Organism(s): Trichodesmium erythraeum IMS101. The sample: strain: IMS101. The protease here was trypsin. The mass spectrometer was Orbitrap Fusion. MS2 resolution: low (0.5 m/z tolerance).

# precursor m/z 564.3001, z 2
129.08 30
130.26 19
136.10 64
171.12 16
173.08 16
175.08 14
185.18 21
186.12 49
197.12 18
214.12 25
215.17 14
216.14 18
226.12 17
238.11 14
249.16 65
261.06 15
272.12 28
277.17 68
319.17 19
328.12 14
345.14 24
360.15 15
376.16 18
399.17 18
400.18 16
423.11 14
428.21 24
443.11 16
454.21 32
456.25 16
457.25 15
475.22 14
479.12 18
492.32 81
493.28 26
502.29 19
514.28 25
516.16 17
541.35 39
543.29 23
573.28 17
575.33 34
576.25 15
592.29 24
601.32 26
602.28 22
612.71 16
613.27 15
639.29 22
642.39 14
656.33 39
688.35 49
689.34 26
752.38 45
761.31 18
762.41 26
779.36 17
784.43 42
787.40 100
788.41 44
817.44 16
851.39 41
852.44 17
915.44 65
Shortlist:
1) YLVLM[Oxidation]PYGR 0.99
Modifications: oxidation on M5
Formula: C53H82N12O13S
Precursor mass error: +1.0 ppm
Matched intensity: 25%
Cleavages seen: 5 of 8
From protein: Ribonuclease, Rne/Rng family (Tery_0483, Q118Y5)
Protein's organism: Trichodesmium erythraeum
Stretches of unproven order: Y1-L2, P6-G8
Identified fragments: y1+ = 175.08, y4+ = 492.32, y5+ = 639.29, y6+ = 752.38, y7+ = 851.39, b2+ = 277.17, b3+ = 376.16, y2-H2O+ = 214.12, y4-NH3+ = 475.22, a2+ = 249.16, y4+ iso1 = 493.28, y7+ iso1 = 852.44